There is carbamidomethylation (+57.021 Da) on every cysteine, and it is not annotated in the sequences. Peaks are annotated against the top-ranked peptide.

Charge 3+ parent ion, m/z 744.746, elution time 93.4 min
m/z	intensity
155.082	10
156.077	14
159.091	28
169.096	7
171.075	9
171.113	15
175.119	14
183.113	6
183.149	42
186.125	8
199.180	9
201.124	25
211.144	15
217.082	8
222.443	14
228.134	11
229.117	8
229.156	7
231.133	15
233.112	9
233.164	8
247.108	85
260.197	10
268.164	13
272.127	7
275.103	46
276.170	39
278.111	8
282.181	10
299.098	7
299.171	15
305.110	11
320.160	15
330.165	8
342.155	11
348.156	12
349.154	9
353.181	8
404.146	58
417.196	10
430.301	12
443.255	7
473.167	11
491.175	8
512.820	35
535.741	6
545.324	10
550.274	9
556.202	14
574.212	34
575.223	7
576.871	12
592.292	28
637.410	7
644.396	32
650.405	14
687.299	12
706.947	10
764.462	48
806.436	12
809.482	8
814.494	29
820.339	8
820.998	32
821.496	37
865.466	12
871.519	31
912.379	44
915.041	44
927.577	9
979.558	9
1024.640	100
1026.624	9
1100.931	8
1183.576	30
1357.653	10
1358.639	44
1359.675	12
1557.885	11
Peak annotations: y10 at 1024.640, a2 at 247.108, b3 at 404.146, y14++ at 764.462, b2 at 275.103, y17++ at 915.041, int PL-CO at 183.149, int FK at 276.170, y15++ 13C at 821.496, y10++ at 512.820, b5-H2O at 574.212, y15++ at 820.998, y6 at 644.396, y16++ at 871.519, y8 at 814.494, int LD-CO at 201.124, int PL at 211.144, int AV at 171.113, y12++ at 650.405, y4 at 430.301, y11++ at 576.871, b6-H2O at 687.299, b4-H2O at 473.167, int STLD at 417.196, y5 at 545.324, y2 at 260.197, int PLA at 282.181, y13++ at 706.947, y9 at 927.577, y18++ at 979.558, int TLD at 330.165, b4 at 491.175, int LD at 229.117, int ES at 217.082, b7 at 820.339
Match: [Gln->pyro-Glu]-QYESTLDIFKPLAVVDGLLK (high)
Modifications: cyclisation to pyroglutamate on the N-terminus; Monoisotopic mass: 2231.2089 Da; Organism: Psylliodes chrysocephalus; Observed mass: 2231.216 Da; Stretches of unproven order: Q1-Y2, A13-V14, G17-L18, L19-K20

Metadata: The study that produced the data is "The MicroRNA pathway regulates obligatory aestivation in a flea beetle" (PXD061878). Sample from Psylliodes chrysocephalus. Sample conditions: material: whole body, adult females (pool of 4). Enzyme: trypsin. The measurements used Q Exactive as the mass spectrometer and HCD for fragmentation.